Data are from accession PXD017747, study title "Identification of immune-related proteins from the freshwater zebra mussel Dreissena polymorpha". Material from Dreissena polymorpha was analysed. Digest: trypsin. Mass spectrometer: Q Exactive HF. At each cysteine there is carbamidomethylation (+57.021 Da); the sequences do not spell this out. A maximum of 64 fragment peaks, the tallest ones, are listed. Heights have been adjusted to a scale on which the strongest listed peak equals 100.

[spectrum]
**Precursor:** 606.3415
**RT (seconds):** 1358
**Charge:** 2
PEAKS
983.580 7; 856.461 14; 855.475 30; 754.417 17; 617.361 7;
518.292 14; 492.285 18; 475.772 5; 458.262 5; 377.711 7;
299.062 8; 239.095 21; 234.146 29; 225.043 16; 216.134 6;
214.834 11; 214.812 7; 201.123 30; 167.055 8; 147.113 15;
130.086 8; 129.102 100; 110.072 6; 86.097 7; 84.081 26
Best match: DLKTHVNGISK
Posterior probability: 0.99
Formula: C52H90N16O17
Theoretical neutral mass: 1210.6670 Da
Error: +1.2 ppm
Share of listed intensity explained: 79%
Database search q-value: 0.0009
From protein: MIB/HERC2 domain-containing protein (DPMN_077952, A0A9D3YQA5)
Precursor neutral mass: 1210.668 Da
Stretches of unproven order: D1-L2, N7-I9
What each peak is:
- 147.113: y1
- 234.146: y2
- 518.292: y5
- 617.361: y6
- 754.417: y7
- 377.711: y7(2+)
- 855.475: y8
- 983.580: y9
- 492.285: y9(2+)
- 458.262: b4
- 129.102: y1-H2O
- 130.086: y1-NH3
- 216.134: y2-H2O
- 201.123: a2
- 84.081: imm. K-NH3
- 86.097: imm. L/I
- 110.072: imm. H